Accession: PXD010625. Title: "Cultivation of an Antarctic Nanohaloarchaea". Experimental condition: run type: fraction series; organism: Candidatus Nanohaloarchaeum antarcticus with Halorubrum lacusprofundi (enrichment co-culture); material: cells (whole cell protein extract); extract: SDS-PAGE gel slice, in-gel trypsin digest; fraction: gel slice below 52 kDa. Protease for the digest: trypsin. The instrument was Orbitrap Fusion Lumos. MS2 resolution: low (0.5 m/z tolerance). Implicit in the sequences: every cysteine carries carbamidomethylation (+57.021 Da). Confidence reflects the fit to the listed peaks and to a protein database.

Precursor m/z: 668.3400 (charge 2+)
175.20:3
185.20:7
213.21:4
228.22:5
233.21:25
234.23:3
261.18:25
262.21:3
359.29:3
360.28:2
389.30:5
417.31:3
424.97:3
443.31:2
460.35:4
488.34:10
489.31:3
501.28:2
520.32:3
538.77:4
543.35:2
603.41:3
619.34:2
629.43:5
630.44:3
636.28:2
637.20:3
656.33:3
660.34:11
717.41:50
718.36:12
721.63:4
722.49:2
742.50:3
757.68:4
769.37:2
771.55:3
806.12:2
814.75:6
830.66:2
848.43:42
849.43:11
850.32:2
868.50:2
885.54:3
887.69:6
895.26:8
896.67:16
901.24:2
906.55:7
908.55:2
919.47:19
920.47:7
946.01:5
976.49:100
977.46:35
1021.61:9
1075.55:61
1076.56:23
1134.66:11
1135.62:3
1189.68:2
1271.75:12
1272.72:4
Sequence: FLVGAMGGDEALR
Est. probability: 99%
Alternative assignments: none
Calculated mass: 1334.6653 Da | Share of listed intensity explained: 65% | Bonds covered: 9 of 12 | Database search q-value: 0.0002 | Precursor neutral mass: 1334.665 Da
Marked peaks:
* 175.20 = y1
* 233.21 = a2
* 261.18 = b2
* 359.29 = y3
* 360.28 = b3
* 389.30 = a4
* 417.31 = b4
* 488.34 = y4 or b5
* 603.41 = y5
* 619.34 = b6
* 660.34 = y6
* 717.41 = y7
* 718.36 = y7 iso1
* 848.43 = y8
* 849.43 = y8 iso1
* 919.47 = y9
* 920.47 = y9 iso1
* 976.49 = y10
* 1075.55 = y11
* 1076.56 = y11 iso1